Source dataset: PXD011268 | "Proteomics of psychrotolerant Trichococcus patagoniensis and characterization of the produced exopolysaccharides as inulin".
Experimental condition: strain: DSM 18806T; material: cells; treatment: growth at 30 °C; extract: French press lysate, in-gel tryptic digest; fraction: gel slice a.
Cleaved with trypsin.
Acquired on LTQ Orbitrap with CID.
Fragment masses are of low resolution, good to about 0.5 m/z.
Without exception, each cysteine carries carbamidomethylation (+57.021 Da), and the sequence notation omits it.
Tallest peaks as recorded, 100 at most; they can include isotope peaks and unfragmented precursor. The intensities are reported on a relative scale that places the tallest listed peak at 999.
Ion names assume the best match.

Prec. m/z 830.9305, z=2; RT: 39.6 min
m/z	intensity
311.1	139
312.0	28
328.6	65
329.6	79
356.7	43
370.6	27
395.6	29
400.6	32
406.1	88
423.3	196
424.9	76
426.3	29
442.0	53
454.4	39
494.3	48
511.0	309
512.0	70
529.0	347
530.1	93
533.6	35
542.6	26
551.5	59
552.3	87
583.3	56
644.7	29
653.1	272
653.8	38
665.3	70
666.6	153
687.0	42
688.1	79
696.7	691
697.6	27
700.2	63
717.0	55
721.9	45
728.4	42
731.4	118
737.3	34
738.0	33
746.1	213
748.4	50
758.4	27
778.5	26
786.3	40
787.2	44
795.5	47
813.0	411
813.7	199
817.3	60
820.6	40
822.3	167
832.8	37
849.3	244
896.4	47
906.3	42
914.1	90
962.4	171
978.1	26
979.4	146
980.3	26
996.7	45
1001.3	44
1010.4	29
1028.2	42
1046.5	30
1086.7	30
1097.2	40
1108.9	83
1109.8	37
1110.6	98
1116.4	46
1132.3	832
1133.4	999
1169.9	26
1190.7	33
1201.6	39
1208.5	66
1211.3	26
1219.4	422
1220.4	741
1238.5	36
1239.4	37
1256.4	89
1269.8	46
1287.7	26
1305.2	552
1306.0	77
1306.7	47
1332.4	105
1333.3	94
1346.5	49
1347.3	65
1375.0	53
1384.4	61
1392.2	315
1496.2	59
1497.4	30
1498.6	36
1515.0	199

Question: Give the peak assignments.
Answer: y3 +FEK = 423.3; y4 +E = 552.3; y5 +L = 665.3; y7 +QI = 906.3; y9 +PE = 1132.3; y10 +S = 1219.4; y11 +L = 1332.4; y11(2+) = 666.6; b4 = 442.0; b5 +S = 529.0; b11 = 1238.5; y3-NH3 = 406.1; b3-H2O = 311.1; b5-H2O = 511.0; b7-H2O = 737.3; b9-NH3 = 979.4; b11-H2O = 1220.4; b5 isotope = 530.1; b9-NH3 isotope = 980.3; y11 isotope = 1333.3

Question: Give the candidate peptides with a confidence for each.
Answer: EAQLSPEQILEFEK (99%)